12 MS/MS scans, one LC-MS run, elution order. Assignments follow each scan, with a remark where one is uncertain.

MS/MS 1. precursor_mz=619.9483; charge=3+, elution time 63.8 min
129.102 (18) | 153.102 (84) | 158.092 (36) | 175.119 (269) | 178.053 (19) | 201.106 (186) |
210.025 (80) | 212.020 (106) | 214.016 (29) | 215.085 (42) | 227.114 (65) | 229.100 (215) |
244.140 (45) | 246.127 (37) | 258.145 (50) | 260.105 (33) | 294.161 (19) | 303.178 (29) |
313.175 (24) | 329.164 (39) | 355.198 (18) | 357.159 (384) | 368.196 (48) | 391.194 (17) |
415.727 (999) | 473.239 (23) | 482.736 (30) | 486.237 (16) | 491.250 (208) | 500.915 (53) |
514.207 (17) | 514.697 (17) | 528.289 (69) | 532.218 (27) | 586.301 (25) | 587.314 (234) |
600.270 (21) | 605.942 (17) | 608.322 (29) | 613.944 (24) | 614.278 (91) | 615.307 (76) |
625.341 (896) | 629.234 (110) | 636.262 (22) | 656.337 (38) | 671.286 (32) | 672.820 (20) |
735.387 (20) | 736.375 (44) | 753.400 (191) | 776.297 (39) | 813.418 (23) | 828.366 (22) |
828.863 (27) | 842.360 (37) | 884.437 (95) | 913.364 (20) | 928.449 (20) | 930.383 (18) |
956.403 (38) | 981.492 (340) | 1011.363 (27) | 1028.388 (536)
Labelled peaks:
175.12 y1
391.19 y3
587.31 y5
294.16 y5 2+
415.73 y7 2+
473.24 y8 2+
615.31 y10 2+
672.82 y11 2+
500.92 y12 3+
514.21 b4
629.23 b5
776.30 b6
913.36 b7
1028.39 b8
514.70 b8 2+
636.26 b10 2+
842.36 b14 2+
158.09 y1-NH3
813.42 y7-NH3
928.45 y8-NH3
1011.36 b8-NH3
215.09 a2
613.94 parent-H2O 3+
614.28 parent-NH3 3+
244.14 internal SR
Assignment: C(pyrocam)VDRDFHDSRPVSER
Confidence in the match: 0.70
Other candidates: anything else 0.30

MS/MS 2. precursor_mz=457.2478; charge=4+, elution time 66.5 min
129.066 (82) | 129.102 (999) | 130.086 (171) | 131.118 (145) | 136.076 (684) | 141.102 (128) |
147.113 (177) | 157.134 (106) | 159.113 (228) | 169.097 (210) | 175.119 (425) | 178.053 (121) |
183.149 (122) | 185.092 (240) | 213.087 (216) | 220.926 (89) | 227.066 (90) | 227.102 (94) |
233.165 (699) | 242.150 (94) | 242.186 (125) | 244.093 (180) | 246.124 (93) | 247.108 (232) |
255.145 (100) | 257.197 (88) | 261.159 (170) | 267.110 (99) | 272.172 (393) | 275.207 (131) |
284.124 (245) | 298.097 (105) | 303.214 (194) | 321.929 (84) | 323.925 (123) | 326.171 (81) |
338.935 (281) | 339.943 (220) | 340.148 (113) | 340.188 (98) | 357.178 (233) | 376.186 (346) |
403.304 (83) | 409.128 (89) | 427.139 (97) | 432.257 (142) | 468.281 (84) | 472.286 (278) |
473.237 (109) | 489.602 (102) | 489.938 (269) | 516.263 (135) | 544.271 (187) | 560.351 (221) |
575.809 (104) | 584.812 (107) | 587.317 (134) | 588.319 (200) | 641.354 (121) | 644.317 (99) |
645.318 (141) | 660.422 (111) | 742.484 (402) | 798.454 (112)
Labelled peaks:
147.11 y1
275.21 y2
403.30 y3
742.48 y6
584.81 y9 2+
641.35 y10 2+
261.16 b2
376.19 b3
473.24 b4
544.27 b5
129.10 y1-H2O
130.09 y1-NH3
257.20 y2-H2O
575.81 y9-H2O 2+
233.17 a2
284.12 internal DPA
326.17 internal LDP
340.19 internal PEL
409.13 internal EC(cam)H-H2O
427.14 internal EC(cam)H
468.28 internal PELK
Assignment: FLDPAIEC(cam)HPELKKK with an M+1 precursor
Confidence in the match: 0.99
Matched intensity: 38%

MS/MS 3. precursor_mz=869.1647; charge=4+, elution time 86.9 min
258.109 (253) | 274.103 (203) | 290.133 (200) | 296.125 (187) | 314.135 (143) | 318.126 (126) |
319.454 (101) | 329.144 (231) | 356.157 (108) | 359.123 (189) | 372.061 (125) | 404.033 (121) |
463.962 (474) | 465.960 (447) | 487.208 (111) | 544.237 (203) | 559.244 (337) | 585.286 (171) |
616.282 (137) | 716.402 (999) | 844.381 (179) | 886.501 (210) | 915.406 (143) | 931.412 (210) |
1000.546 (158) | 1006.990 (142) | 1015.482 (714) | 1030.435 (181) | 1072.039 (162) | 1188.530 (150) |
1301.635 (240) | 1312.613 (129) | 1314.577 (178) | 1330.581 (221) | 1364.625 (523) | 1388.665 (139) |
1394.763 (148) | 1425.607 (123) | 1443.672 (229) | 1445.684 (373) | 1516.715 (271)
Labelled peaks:
716.40 y6
886.50 y8
1000.55 y9
1301.64 y12
1388.67 y13
1445.68 y14
1516.72 y15
1015.48 y20 2+
1072.04 y21 2+
359.12 b4
544.24 b6
844.38 b10
931.41 b11
559.24 b13 2+
1188.53 b14
1330.58 b16
1443.67 b17
1006.99 y20-NH3 2+
258.11 internal ADA
274.10 internal SAD
296.13 internal PSE-H2O
314.14 internal PSE
329.14 internal ADAA
585.29 internal PSESLA
Assignment: AN(deam)GDGKATGASADAAALPSESLAGSGEDNGLPNTEKK with an M+1 precursor
Confidence in the match: 0.90
Matched intensity: 65%

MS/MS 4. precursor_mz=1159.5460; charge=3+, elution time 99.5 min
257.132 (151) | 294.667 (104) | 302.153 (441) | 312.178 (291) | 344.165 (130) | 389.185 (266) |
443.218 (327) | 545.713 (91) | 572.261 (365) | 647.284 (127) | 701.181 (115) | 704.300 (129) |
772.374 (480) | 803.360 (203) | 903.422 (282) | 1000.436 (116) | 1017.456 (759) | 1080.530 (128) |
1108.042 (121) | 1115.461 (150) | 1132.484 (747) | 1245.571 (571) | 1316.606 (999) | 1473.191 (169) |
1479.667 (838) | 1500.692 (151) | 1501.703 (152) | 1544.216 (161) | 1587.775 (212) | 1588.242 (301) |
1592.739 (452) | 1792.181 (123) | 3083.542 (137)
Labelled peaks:
312.18 y2
443.22 y3
572.26 y4
772.37 y6
903.42 y7
1017.46 y8
1132.48 y9
1245.57 y10
1316.61 y11
1479.67 y12
1592.74 y13
1500.69 y27 2+
1544.22 y28 2+
302.15 b3
389.19 b4
647.28 b8
704.30 b9
803.36 b10
1000.44 y8-NH3
1115.46 y9-NH3
Assignment: AMVSSGGGGVTSEHKQQNQLYALDNMSIEMHR with an M+1 precursor
Confidence in the match: 0.99
Matched intensity: 80%

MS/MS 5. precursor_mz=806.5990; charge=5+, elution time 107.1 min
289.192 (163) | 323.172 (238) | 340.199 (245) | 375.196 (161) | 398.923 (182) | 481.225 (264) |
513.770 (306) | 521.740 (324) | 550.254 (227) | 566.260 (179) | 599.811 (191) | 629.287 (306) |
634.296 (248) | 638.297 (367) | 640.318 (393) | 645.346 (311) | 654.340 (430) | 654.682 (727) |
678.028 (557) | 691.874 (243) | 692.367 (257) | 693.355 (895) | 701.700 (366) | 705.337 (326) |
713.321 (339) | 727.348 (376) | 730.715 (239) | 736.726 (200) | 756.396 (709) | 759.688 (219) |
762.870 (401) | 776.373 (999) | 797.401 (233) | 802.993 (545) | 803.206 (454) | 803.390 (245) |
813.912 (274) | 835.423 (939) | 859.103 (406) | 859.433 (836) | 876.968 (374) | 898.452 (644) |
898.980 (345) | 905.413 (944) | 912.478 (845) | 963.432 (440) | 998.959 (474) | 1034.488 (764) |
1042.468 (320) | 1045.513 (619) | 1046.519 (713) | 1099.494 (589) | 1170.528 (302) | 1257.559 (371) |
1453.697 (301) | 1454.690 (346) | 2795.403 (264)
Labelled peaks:
375.20 y3
634.30 y5
705.34 y6
776.37 y7
905.41 y8
1042.47 y9
521.74 y9 2+
1099.49 y10
550.25 y10 2+
1170.53 y11
1257.56 y12
629.29 y12 2+
1453.70 y14
727.35 y14 2+
762.87 y15 2+
963.43 y19 2+
998.96 y20 2+
1034.49 y21 2+
513.77 b9 2+
599.81 b11 2+
691.87 b13 2+
756.40 b14 2+
876.97 b16 2+
912.48 b17 2+
654.34 b18 3+
678.03 b19 3+
701.70 b20 3+
730.72 b21 3+
835.42 b24 3+
859.10 b25 3+
802.99 parent-NH3 5+
859.43 b25 3+ 13C
1454.69 y14 13C
Assignment: RLEAIRDGDTAALELQAHAASQADAPVSAGHEAAMQAER with an M+1 precursor
Confidence in the match: 0.99
Matched intensity: 63%

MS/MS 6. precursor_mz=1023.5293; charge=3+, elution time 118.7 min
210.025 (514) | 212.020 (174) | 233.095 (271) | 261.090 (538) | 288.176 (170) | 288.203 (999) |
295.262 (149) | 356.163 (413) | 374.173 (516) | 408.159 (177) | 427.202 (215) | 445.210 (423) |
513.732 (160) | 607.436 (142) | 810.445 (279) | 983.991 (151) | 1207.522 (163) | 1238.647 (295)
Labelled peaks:
288.20 y2
810.45 y7
1238.65 y22 2+
261.09 b2
374.17 b3
445.21 b4
356.16 b3-H2O
427.20 b4-H2O
233.10 a2
Assignment: EMLAFPEAALLQNKESYHGKPNPVDLR with an M+1 precursor
Confidence in the match: 0.60
Other candidates: anything else 0.40

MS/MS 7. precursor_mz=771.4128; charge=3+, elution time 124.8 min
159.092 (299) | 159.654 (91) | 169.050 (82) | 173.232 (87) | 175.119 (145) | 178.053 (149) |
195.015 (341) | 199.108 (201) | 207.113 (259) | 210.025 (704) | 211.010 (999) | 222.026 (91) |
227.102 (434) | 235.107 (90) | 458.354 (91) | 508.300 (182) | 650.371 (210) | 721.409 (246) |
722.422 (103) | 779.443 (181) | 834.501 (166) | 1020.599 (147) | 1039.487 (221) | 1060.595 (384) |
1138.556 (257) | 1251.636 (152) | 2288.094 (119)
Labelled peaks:
175.12 y1
508.30 y4
650.37 y6
721.41 y7
834.50 y8
1060.60 y10
1039.49 b10
1138.56 b11
1251.64 b12
Assignment: SVLMGHADLDVLPEIAAAPHVR with an M+1 precursor
Confidence in the match: 0.90
Matched intensity: 31%

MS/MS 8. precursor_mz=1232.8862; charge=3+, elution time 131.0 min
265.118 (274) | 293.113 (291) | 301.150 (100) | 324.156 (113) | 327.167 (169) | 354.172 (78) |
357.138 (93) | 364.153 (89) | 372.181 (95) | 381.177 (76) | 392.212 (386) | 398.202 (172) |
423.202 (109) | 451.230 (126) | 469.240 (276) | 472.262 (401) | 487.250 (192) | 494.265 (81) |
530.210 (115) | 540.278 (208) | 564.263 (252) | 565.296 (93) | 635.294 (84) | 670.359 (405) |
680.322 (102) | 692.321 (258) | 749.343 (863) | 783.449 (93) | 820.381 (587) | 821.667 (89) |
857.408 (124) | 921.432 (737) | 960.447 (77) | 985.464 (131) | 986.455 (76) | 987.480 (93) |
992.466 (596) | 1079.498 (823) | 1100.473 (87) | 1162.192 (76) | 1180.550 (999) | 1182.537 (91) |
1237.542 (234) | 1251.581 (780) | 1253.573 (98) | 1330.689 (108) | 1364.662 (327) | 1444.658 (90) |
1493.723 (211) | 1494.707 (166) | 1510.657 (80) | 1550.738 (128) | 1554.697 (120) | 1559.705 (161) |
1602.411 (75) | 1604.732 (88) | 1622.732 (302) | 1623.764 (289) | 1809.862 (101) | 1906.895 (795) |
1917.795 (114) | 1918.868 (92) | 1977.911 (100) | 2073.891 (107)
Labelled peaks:
392.21 y4
564.26 y6
635.29 y7
692.32 y8
749.34 y9
820.38 y10
921.43 y11
992.47 y12
1079.50 y13
1180.55 y14
1251.58 y15
1364.66 y16
1493.72 y17
1622.73 y18
293.11 b2
364.15 b3
857.41 b8
985.46 b9
1100.47 b10
1444.66 b13
1559.71 b14
1917.80 b17
2073.89 b19
1604.73 y18-H2O
265.12 a2
301.15 internal ATAG
324.16 internal PPE
381.18 internal GPPE
565.30 internal PPELQ
680.32 internal PPELQD
Assignment: YEAGPPELQDKSEDGWDGVEELATSATAGGAGDSSAK with an M+1 precursor
Confidence in the match: 0.99
Matched intensity: 63%

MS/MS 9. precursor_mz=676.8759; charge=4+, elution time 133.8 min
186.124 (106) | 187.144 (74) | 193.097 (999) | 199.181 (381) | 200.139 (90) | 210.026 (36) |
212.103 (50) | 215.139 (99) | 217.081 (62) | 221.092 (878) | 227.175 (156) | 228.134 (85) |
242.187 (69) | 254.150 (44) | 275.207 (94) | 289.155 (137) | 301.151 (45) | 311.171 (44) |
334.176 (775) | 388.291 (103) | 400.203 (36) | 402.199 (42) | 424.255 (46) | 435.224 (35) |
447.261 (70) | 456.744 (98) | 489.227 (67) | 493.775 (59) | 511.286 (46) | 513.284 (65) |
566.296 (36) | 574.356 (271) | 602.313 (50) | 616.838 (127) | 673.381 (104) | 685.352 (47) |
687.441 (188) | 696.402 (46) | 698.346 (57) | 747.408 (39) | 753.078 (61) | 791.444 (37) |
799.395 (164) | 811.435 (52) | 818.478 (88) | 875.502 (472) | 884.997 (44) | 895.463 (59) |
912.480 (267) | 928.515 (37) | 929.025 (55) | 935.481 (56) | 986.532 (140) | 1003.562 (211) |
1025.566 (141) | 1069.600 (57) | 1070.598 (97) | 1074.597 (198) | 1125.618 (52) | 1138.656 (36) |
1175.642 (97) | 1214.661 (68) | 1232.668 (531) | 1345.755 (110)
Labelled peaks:
275.21 y2
388.29 y3
574.36 y5
687.44 y6
818.48 y7
875.50 y8
1003.56 y9
1074.60 y10
1175.64 y11
1232.67 y12
616.84 y12 2+
1345.76 y13
673.38 y13 2+
885.00 y17 2+
928.52 y18 2+
753.08 y22 3+
221.09 b2
334.18 b3
447.26 b4
935.48 b9
986.53 y9-NH3
493.78 y9-NH3 2+
1214.66 y12-H2O
193.10 a2
186.12 internal GK
187.14 internal IT-CO
199.18 internal LI-CO
200.14 internal NL-CO
215.14 internal IT
217.08 internal TD
227.18 internal LI
228.13 internal NL
242.19 internal LK
301.15 internal DGK
311.17 internal PVN
402.20 internal TDGK
424.26 internal PVNL
Assignment: GYLITDGKSPVNLLGTAQGMIGELKK with an M+1 precursor
Confidence in the match: 0.99
Matched intensity: 79%

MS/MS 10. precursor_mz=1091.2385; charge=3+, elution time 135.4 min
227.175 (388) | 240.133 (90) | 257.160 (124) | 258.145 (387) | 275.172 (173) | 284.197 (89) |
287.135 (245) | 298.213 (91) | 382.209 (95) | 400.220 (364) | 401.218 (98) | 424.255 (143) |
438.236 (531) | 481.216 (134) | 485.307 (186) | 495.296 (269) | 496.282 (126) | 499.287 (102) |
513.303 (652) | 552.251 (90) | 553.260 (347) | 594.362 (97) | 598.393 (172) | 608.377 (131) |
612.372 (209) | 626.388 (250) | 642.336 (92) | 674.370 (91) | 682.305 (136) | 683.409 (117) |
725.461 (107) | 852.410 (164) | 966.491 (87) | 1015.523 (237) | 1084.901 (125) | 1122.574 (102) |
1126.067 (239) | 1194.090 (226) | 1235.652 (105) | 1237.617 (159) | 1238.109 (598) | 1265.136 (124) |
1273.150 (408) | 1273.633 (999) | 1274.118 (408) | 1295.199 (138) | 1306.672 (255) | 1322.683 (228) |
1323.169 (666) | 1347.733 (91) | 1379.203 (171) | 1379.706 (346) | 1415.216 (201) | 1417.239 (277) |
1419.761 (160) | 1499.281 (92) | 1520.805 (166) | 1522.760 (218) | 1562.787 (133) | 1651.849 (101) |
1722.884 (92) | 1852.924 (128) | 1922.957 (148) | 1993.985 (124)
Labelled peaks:
275.17 y2
438.24 y3
553.26 y4
682.31 y5
852.41 y7
1235.65 y10
1306.67 y11
1520.81 y13
1651.85 y14
1722.88 y15
1922.96 y17
1993.99 y18
1126.07 y21 2+
1238.11 y23 2+
1273.63 y24 2+
1323.17 y25 2+
1379.71 y26 2+
1415.22 y27 2+
1522.76 y29 2+
227.18 b2
513.30 b5
626.39 b6
725.46 b7
1419.76 b15
1295.20 b26 2+
1417.24 b28 2+
1562.79 b30 2+
257.16 y2-H2O
258.15 y2-NH3
424.26 b4-H2O
495.30 b5-H2O
496.28 b5-NH3
608.38 b6-H2O
485.31 a5
598.39 a6
1084.90 parent-H2O 3+
284.20 internal ALV
287.14 internal SQA
400.22 internal LSQA
Assignment: LLSQALVASHN(deam)AAAAEAMTIANRLGIEDYQK with an M+1 precursor
Confidence in the match: 0.80
Other candidates: LLSQALVASHNAAAAEAMTIANRLGIEDYQK with an M+2 precursor 0.10
Either deamidation, or the instrument picked a heavier isotope.

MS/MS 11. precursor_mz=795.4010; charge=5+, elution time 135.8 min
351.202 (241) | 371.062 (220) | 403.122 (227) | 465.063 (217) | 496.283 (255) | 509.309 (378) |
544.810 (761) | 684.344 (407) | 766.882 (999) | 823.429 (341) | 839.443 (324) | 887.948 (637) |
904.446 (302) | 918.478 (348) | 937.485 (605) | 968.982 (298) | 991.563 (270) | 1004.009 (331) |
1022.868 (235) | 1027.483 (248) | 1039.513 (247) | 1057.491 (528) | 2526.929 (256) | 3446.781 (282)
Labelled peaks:
684.34 y5
766.88 y12 2+
823.43 y13 2+
887.95 y14 2+
937.49 y15 2+
839.44 b7
918.48 b8-H2O
904.45 b17-NH3 2+
Assignment: M(ox)LPPIRDPSKPDATMASAAMVELPAFFTERPPWER with an M+2 precursor
Confidence in the match: 0.55
Other candidates: anything else 0.45

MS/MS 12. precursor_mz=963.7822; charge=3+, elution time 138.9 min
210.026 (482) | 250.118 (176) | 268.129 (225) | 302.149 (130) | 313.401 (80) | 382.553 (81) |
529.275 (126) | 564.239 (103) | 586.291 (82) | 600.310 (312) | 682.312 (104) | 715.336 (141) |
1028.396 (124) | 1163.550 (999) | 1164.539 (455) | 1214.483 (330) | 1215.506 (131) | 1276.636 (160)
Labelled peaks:
529.28 y5
600.31 y6
715.34 y7
1163.55 y11
1276.64 y12
1028.40 b8
1214.48 b9
302.15 internal PGF
Assignment: AWTHGEWC(cam)WPSTILPGFFDAPDAAR with an M+1 precursor
Confidence in the match: 0.90
Matched intensity: 55%

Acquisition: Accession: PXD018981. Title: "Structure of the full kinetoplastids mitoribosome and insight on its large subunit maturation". Species listed for the study: Leishmania tarentolae and Trypanosoma cruzi cruzi. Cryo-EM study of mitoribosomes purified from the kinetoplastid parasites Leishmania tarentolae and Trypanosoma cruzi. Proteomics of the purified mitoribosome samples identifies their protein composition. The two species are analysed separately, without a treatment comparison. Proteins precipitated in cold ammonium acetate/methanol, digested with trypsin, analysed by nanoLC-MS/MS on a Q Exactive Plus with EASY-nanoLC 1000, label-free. Protein digestion was performed with trypsin. Fragmentation = HCD.